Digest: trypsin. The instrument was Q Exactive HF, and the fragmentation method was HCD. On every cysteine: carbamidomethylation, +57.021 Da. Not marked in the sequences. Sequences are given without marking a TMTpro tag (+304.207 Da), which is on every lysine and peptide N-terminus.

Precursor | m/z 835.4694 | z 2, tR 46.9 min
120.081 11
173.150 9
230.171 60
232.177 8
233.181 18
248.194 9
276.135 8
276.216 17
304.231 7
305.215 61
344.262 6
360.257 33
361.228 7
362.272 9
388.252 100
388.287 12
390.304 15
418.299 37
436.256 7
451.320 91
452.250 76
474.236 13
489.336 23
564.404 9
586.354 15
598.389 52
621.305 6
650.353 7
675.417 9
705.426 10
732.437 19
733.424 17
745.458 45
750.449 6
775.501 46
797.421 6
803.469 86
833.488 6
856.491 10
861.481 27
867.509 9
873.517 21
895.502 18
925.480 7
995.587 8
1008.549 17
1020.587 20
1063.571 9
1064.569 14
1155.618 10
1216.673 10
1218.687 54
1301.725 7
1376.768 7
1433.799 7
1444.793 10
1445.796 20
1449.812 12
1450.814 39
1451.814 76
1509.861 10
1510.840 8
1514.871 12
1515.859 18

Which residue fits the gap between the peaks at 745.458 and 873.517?
The match is glutamine (Q): gap 128.059, residue mass 128.059.

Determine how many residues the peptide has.
A total of 8 residues.

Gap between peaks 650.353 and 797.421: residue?
That is a gap of 147.068, so it matches phenylalanine (F) (residue mass 147.068).

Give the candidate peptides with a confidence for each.
#1 M[Oxidation]PTFQFFK, 99%

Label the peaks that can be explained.
y1+: 451.32
precursor-CH4SO++: 803.47
b1+: 452.25
intact tag: 305.22
y7+: 1218.69
y2+: 598.39
y3+: 745.46
b5-CH4SO+: 861.48
y4+: 873.52
y5+: 1020.59
b6-CH4SO+: 1008.55
b4-CH4SO+: 733.42
b3-CH4SO+: 586.35
int(PTFQ): 474.24
imm. F: 120.08
b7-CH4SO+: 1155.62
y4-NH3+: 856.49
b5+: 925.48
b3+: 650.35
int(PTFQF): 621.31
b4+: 797.42

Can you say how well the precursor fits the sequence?
+2.9 ppm, based on a calculated m/z of 835.4670.